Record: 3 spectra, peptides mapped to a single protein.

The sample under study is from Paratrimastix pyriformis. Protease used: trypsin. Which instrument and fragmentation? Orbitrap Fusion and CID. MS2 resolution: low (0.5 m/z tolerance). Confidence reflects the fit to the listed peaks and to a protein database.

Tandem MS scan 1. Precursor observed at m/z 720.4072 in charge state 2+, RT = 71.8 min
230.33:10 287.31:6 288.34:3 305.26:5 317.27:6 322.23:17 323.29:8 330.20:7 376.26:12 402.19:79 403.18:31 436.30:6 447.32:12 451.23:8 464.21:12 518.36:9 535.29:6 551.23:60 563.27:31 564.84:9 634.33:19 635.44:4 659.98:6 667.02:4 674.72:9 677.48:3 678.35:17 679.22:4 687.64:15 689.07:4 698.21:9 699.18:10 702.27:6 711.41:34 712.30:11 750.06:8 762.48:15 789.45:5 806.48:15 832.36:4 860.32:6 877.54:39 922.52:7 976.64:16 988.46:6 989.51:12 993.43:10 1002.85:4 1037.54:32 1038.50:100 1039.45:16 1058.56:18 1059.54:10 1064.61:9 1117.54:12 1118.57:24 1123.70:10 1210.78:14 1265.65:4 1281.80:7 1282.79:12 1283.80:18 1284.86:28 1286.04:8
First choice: (tmt)-SFVAQC(cam)AAK(tmt)
Probability correct: 99%
Could also be: none
Marked peaks:
230.33 10 ?
287.31 6 ?
288.34 3 ?
305.26 5 ?
317.27 6 b1
322.23 17 ?
323.29 8 ?
330.20 7 ?
376.26 12 y1
402.19 79 ?
403.18 31 ?
436.30 6 a2
447.32 12 y2
451.23 8 ?
464.21 12 b2
518.36 9 y3
535.29 6 a3
551.23 60 ?
563.27 31 b3
564.84 9 ?
634.33 19 b4
635.44 4 b4 M+1
659.98 6 ?
667.02 4 ?
674.72 9 ?
677.48 3 ?
678.35 17 y4
679.22 4 y4 M+1
687.64 15 ?
689.07 4 ?
698.21 9 ?
699.18 10 ?
702.27 6 ?
711.41 34 p-H2O++
712.30 11 ?
750.06 8 ?
762.48 15 b5
789.45 5 y5-NH3
806.48 15 y5
832.36 4 ?
860.32 6 ?
877.54 39 y6
922.52 7 b6
976.64 16 y7
988.46 6 ?
989.51 12 ?
993.43 10 b7
1002.85 4 ?
1037.54 32 ?
1038.50 100 ?
1039.45 16 ?
1058.56 18 ?
1059.54 10 ?
1064.61 9 b8
1117.54 12 ?
1118.57 24 ?
1123.70 10 y8
1210.78 14 ?
1265.65 4 ?
1281.80 7 ?
1282.79 12 ?
1283.80 18 ?
1284.86 28 ?
1286.04 8 ?

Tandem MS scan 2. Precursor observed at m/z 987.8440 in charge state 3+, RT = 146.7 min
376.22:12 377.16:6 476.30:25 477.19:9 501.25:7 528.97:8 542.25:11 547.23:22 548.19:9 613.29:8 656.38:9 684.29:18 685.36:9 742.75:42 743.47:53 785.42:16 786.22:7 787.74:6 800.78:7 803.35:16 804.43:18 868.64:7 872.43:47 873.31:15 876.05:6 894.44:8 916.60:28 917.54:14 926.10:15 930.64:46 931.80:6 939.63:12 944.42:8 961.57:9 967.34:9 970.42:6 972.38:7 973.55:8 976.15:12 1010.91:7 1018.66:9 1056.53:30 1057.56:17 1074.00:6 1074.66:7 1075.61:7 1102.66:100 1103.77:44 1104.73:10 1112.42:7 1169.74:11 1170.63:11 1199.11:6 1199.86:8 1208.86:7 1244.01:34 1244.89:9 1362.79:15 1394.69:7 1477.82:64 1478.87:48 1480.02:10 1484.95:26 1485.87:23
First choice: (tmt)-AQLNFLGEPYDPSMLAISTHAPFGR
Probability correct: 99%
Could also be: none
Marked peaks:
376.22 12 ?
377.16 6 ?
476.30 25 y4
477.19 9 y4 M+1
501.25 7 ?
528.97 8 y10++
542.25 11 b3
547.23 22 y5
548.19 9 y5 M+1
613.29 8 ?
656.38 9 b4
684.29 18 y6
685.36 9 y6 M+1
742.75 42 y14++
743.47 53 ?
785.42 16 y7
786.22 7 y7 M+1
787.74 6 ?
800.78 7 ?
803.35 16 b5
804.43 18 ?
868.64 7 ?
872.43 47 y8
873.31 15 y8 M+1
876.05 6 ?
894.44 8 ?
916.60 28 b6
917.54 14 b6 M+1
926.10 15 ?
930.64 46 y17++
931.80 6 ?
939.63 12 ?
944.42 8 b15-H2O++
961.57 9 ?
967.34 9 ?
970.42 6 ?
972.38 7 ?
973.55 8 b7
976.15 12 ?
1010.91 7 ?
1018.66 9 ?
1056.53 30 y10
1057.56 17 y10 M+1
1074.00 6 ?
1074.66 7 a8
1075.61 7 ?
1102.66 100 b8
1103.77 44 b8 M+1
1104.73 10 ?
1112.42 7 ?
1169.74 11 y11
1170.63 11 ?
1199.11 6 b20-H2O++
1199.86 8 ?
1208.86 7 ?
1244.01 34 b21++
1244.89 9 ?
1362.79 15 b10
1394.69 7 b24++
1477.82 64 b11
1478.87 48 b11 M+1
1480.02 10 ?
1484.95 26 ?
1485.87 23 ?

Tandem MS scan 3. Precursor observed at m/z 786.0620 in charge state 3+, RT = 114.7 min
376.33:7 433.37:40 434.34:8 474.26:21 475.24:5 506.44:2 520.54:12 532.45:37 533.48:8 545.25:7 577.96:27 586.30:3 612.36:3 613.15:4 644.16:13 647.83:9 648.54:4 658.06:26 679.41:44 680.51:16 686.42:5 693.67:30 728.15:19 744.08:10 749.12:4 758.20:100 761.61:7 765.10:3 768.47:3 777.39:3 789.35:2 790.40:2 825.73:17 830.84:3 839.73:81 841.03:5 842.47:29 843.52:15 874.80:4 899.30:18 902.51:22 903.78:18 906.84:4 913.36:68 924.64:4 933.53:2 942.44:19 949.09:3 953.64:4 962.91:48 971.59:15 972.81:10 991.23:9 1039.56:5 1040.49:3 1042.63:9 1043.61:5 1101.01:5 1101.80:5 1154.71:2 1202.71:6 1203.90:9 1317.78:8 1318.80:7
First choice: (tmt)-EDAPFLHDC(cam)AEYFVGK(tmt)
Probability correct: 99%
Could also be: none
Marked peaks:
376.33 7 y1
433.37 40 y2
434.34 8 y2 M+1
474.26 21 b2
475.24 5 b2 M+1
506.44 2 ?
520.54 12 b7++
532.45 37 y3
533.48 8 y3 M+1
545.25 7 b3
577.96 27 b8++
586.30 3 ?
612.36 3 ?
613.15 4 ?
644.16 13 ?
647.83 9 ?
648.54 4 ?
658.06 26 b9++
679.41 44 y4
680.51 16 y4 M+1
686.42 5 ?
693.67 30 b10++
728.15 19 y10++
744.08 10 ?
749.12 4 ?
758.20 100 b11++
761.61 7 ?
765.10 3 ?
768.47 3 ?
777.39 3 ?
789.35 2 b5
790.40 2 ?
825.73 17 ?
830.84 3 ?
839.73 81 b12++
841.03 5 ?
842.47 29 y5
843.52 15 y5 M+1
874.80 4 ?
899.30 18 ?
902.51 22 b6
903.78 18 ?
906.84 4 ?
913.36 68 b13++
924.64 4 ?
933.53 2 ?
942.44 19 y14++
949.09 3 ?
953.64 4 ?
962.91 48 b14++
971.59 15 y6
972.81 10 ?
991.23 9 b15++
1039.56 5 b7
1040.49 3 b7 M+1
1042.63 9 y7
1043.61 5 y7 M+1
1101.01 5 ?
1101.80 5 ?
1154.71 2 b8
1202.71 6 y8
1203.90 9 ?
1317.78 8 y9
1318.80 7 y9 M+1

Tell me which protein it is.
4-hydroxyphenylacetate decarboxylase-activating enzyme fusion protein (PAPYR_2001, A0ABQ8UUK9).

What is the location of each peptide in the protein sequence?
EDAPFLHDCAEYFVGK (124-139), AQLNFLGEPYDPSMLAISTHAPFGR (642-666), SFVAQCAAK (986-994).

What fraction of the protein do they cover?
50 of 1169 amino acid residues (4%).